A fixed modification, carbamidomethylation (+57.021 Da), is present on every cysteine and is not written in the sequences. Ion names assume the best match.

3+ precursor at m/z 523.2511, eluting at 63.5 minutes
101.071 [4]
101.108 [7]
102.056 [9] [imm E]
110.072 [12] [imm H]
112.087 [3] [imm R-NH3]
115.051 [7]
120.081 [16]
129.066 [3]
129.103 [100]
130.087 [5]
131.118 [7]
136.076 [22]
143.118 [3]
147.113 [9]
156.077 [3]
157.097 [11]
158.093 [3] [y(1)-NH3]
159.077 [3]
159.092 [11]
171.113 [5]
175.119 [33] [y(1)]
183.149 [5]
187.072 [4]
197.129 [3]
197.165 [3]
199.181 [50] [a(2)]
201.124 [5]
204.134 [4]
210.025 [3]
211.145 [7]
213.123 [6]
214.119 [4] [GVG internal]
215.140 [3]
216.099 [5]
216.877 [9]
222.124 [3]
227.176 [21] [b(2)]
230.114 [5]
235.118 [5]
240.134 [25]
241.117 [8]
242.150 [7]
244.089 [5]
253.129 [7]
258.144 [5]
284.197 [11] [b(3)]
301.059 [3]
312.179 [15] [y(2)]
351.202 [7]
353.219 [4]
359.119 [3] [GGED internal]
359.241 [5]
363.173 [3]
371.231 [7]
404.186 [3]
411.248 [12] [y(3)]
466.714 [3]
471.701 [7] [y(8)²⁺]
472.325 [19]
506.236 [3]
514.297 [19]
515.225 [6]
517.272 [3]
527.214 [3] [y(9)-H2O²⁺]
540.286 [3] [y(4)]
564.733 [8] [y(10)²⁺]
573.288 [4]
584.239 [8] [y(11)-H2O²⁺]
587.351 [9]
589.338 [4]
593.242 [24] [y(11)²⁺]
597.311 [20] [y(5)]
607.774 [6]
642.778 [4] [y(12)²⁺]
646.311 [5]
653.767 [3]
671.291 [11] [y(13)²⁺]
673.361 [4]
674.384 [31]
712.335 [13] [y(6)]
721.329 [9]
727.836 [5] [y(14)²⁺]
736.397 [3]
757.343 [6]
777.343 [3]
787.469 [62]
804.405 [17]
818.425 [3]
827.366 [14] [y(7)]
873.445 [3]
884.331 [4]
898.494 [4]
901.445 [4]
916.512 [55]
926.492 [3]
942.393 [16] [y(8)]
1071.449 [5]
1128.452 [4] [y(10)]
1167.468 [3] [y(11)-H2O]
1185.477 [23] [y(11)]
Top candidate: ILGVGGEDDDGEVHR 99%
PTMs: none
Calculated monoisotopic mass: 1566.7274 Da
Error: +2.6 ppm
Bonds covered: 13 of 14
Taxon: Homo sapiens
Neutral mass: 1566.731 Da
Likely also present: KELSDIALR, 2+, precursor 522.81. Ions: b(2) 258.144, y(3) 359.241, b(3) 371.231, y(4) 472.325, b(5) 573.288, y(5) 587.351, y(6) 674.384, y(7) 787.469, y(8) 916.512

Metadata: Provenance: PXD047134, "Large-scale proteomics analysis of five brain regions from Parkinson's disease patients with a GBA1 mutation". This one is from Homo sapiens. Sample conditions: material: brain tissue; clinical group: idiopathic Parkinson's disease. Proteolytic enzyme: trypsin. The measurements used Q Exactive HF as the mass spectrometer and HCD for fragmentation.